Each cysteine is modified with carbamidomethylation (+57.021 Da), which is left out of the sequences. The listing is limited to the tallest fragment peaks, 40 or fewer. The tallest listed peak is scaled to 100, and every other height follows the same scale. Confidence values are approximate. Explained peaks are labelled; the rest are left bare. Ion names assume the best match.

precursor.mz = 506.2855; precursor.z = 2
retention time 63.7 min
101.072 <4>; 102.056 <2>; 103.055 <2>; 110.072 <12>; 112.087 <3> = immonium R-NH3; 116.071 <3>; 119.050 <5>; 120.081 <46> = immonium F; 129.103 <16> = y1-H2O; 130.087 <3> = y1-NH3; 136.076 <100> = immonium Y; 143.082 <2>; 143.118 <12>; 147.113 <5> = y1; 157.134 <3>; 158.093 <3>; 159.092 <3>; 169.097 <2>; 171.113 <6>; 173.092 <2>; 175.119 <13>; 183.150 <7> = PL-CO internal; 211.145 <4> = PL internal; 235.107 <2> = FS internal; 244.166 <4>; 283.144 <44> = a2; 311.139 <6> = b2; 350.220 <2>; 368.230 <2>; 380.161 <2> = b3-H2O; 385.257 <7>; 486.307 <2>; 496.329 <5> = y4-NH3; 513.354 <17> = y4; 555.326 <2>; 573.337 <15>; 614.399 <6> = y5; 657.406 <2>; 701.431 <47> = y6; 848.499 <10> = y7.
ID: YFSTPLRK
Certainty: 0.99
Elemental formula: C48H74N12O12
Calculated mass: 1010.5549 Da
Error: +1.5 ppm
Matched intensity: 75%
Cleavages seen: 5 of 7
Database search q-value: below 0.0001
From protein: sulfate adenylyltransferase (cysN, A0ABR4R9N5)
Precursor neutral mass: 1010.556 Da
Residues whose order the peaks leave open: P5-R7

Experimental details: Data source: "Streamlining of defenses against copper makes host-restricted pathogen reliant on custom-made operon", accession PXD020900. Sample origin: Bordetella bronchiseptica. Sample details: material: cells; medium: Stainer-Scholte medium. The digesting enzyme was trypsin. Instrument of acquisition: Q Exactive.